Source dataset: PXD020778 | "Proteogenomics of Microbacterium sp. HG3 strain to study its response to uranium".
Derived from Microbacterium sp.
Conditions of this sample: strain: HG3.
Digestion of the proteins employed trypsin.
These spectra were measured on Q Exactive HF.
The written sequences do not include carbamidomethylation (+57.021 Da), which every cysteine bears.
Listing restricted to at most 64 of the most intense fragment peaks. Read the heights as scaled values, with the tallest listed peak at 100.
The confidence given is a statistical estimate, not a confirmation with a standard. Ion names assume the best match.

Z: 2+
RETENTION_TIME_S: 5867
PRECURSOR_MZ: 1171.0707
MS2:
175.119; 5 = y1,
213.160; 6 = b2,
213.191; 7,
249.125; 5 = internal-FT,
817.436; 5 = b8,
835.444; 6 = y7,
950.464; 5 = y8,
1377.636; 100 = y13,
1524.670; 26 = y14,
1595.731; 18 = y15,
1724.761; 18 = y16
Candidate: LVFTGVEAFPASGDDSEMTVLR - 0.90
Elemental formula: C103H161N25O35S
Calculated mass: 2340.1308 Da
Mass error: -1.7 ppm
Explained intensity: 96%
Backbone bonds with an ion: 8 of 21